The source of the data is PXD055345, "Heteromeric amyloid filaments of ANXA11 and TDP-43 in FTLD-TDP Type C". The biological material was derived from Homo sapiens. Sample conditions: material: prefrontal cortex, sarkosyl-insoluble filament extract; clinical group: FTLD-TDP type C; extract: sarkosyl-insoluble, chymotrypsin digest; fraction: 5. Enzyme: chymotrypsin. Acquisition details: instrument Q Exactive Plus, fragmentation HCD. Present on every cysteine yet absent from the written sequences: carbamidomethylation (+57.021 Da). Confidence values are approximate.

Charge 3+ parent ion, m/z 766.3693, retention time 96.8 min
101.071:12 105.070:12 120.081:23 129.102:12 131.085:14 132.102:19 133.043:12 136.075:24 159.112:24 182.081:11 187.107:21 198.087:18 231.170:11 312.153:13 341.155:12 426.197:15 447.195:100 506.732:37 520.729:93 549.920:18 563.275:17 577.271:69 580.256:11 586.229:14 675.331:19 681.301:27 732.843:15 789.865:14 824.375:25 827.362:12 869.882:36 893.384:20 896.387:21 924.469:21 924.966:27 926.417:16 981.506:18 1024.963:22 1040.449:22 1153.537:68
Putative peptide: DRAHSNPDFLPVDNCLQSVL - secure, 99%
Molecular formula: C98H153N29O33S
Calculated monoisotopic mass: 2296.0906 Da
Mass error: -2.0 ppm
Intensity explained: 70%
Bonds covered: 11 of 19
Measured neutral mass: 2296.086 Da
Order not fixed by the main ion series: D1-N6, P7-D8, P11-V12, Q17-S18
Annotated peaks:
| m/z | ion |
|---|---|
| 101.07 | imm(Q) |
| 120.08 | imm(F) |
| 132.10 | y(1) |
| 133.04 | imm(C(cam)) |
| 159.11 | int(SV-CO) |
| 187.11 | int(SV) |
| 231.17 | y(2) |
| 312.15 | int(PVD) |
| 341.16 | b(6)++ |
| 426.20 | int(PVDN) |
| 447.20 | b(8)++ |
| 520.73 | b(9)++ |
| 577.27 | b(10)++ |
| 586.23 | int(PVDNC) |
| 675.33 | b(12)++ |
| 681.30 | b(6) |
| 732.84 | b(13)++ |
| 789.87 | b(14)++ |
| 869.88 | b(15)++ |
| 893.38 | b(8) |
| 926.42 | b(16)++ |
| 1024.96 | b(18)-H2O++ |
| 1040.45 | b(9) |
| 1153.54 | b(10) |